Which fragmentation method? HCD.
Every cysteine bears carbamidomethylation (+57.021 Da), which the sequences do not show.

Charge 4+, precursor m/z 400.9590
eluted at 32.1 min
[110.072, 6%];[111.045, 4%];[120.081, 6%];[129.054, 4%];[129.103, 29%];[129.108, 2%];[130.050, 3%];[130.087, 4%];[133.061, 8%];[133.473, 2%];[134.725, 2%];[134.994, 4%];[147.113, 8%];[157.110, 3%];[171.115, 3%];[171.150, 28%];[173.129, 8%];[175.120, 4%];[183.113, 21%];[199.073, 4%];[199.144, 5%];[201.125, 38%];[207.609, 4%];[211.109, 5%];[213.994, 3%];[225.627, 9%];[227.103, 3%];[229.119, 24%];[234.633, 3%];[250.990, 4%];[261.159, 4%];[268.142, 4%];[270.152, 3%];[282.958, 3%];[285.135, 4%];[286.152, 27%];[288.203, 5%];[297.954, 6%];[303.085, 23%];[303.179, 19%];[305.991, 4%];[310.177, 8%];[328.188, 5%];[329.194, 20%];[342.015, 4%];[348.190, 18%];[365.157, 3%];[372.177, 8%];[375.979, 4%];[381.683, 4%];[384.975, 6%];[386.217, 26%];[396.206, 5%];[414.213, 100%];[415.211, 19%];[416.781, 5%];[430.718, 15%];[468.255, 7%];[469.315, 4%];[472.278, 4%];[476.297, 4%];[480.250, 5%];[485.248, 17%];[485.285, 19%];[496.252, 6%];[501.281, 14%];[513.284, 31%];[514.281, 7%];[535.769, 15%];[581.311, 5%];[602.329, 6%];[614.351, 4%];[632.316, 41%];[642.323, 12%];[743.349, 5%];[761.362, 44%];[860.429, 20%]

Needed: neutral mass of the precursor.
A neutral mass of 1599.807 Da follows from (m/z − 1.00728) × 4.

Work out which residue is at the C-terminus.
Lysine, K.

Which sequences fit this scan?
REQVEVVEFHSNK
Probability correct: 99%

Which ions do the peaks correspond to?
147.113 -> y1+ +K, 261.159 -> y2+ +N, 348.190 -> y3+ +S, 485.248 -> y4+ +H, 632.316 -> y5+ +F, 761.362 -> y6+ +E, 860.429 -> y7+ +V, 430.718 -> y7++, 480.250 -> y8++ +V, 286.152 -> b2+ +RE, 414.213 -> b3+ +Q, 207.609 -> b3++, 513.284 -> b4+ +V, 642.323 -> b5+ +E, 129.103 -> y1-H2O+, 130.087 -> y1-NH3+, 743.349 -> y6-H2O+, 372.177 -> y6-H2O++, 535.769 -> y9-H2O++, 268.142 -> b2-H2O+, 396.206 -> b3-H2O+, 496.252 -> b4-NH3+, 386.217 -> a3+, 485.285 -> a4+, 171.150 -> internal VV-CO, 199.144 -> internal VV, 201.125 -> internal VE-CO, 211.109 -> internal VE-H2O, 229.119 -> internal VE, 285.135 -> internal FH, 310.177 -> internal VEV-H2O, 328.188 -> internal VEV, 110.072 -> H immonium, 120.081 -> F immonium